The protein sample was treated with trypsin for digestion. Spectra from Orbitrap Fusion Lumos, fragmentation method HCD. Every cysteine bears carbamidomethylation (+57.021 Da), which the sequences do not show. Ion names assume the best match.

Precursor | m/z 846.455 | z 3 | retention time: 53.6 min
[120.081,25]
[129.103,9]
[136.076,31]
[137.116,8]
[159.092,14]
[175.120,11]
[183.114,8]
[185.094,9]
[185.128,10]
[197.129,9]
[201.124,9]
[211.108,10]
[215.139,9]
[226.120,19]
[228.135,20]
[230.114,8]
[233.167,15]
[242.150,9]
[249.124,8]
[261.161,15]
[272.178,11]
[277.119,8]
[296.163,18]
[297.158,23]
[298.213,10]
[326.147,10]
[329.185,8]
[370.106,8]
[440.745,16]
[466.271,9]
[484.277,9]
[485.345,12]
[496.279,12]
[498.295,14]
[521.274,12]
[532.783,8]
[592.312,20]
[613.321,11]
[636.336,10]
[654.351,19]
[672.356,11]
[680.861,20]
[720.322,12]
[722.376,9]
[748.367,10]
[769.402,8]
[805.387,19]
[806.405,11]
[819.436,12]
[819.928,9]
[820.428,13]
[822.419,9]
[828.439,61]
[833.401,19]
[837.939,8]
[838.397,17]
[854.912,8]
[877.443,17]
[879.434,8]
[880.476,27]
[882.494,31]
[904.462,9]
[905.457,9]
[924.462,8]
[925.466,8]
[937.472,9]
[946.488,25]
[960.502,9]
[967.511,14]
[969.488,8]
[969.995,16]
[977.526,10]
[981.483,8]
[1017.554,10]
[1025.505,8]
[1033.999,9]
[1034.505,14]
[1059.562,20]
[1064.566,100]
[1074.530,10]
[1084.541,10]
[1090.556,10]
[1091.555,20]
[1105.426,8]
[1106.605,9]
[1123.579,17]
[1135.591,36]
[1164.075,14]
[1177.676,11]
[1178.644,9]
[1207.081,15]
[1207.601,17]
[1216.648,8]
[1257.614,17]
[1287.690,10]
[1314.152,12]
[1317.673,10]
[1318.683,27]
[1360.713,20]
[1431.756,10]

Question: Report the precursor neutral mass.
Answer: Take the m/z, subtract 1.00728, multiply what remains by 3, and you get 2536.343 Da.

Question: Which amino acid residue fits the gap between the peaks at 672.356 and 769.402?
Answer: The residue matching the gap of 97.046 is proline (P), residue mass 97.053.

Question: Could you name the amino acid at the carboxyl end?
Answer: Residue: arginine (R).

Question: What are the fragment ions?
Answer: [(1064.566, "y10"), (828.439, "y16^2+"), (1135.591, "y11"), (882.494, "b9"), (880.476, "y8"), (297.158, "PQA internal"), (592.312, "PPTPQA internal"), (680.861, "y13^2+"), (1360.713, "y13"), (654.351, "b7-H2O"), (296.163, "PPT internal"), (440.745, "y8^2+"), (498.295, "y4"), (967.511, "y9"), (820.428, "y16-NH3^2+ iso1"), (819.436, "y16-H2O^2+"), (521.274, "PPTPQ internal"), (672.356, "b7"), (613.321, "y5"), (185.128, "y1"), (298.213, "y2"), (819.928, "y16-NH3^2+"), (484.277, "b5"), (466.271, "b5-H2O"), (722.376, "y14-H2O^2+"), (532.783, "y10^2+"), (769.402, "b8")]

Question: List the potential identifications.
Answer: TPTLASTPIPPTPQAPSPAVDAEIR[Label:13C(6)15N(4)] [high, 99%]

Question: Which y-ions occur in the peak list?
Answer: y1, y2, y4, y5, y8, y9, y10, y11, y13 and y16.

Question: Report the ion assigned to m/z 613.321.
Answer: At m/z 613.321 the ion is y5, which denotes the last 5 residues (DAEIR), charge 1+.

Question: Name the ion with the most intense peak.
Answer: m/z 1064.566 is y10: the last 10 residues (PSPAVDAEIR), charge 1+.